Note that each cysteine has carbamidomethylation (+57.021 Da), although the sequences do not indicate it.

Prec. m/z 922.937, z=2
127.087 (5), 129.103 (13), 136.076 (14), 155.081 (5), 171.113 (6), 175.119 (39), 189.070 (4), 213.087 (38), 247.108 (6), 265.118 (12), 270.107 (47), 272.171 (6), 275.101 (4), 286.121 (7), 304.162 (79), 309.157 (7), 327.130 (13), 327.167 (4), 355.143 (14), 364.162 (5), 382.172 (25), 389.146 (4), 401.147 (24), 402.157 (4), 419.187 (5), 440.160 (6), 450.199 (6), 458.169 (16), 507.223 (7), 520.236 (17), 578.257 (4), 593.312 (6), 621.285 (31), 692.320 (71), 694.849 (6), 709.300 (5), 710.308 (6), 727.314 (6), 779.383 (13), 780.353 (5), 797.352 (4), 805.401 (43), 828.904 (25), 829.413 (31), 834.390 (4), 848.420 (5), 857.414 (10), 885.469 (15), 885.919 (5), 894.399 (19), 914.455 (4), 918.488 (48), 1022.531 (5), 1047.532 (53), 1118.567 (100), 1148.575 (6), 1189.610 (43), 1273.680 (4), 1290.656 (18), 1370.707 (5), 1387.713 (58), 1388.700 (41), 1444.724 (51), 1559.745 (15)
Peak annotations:
127.087: int GP-CO
155.081: int GP
175.119: y1
189.070: b2
213.087: int PD
270.107: int GPD
286.121: b3
304.162: y2
327.130: int GPDG
327.167: int GPTA
401.147: b4
402.157: y3-NH3
419.187: y3
440.160: b5-H2O
458.169: b5
520.236: y4
621.285: y5
692.320: y6
709.300: b8-H2O
727.314: b8
805.401: y7
828.904: y16^2
829.413: y16^2 M+1
848.420: y17-H2O^2
857.414: y17^2
918.488: y8
1047.532: y9
1118.567: y10
1189.610: y11
1290.656: y12
1387.713: y13
1444.724: y14
1559.745: y15
Candidate: MGPDGPTAAELIATTDER 99%
Modifications: none; Formula: C76H125N21O30S; Backbone bonds with an ion: 17 of 17; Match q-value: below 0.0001; Taxon: Myxococcus xanthus

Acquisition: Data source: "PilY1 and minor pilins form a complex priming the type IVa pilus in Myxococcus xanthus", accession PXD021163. The sample material stems from Myxococcus xanthus DK 1622. Conditions of this sample: strain: DK1622 derivative. Digested with trypsin. Data acquired on Q Exactive.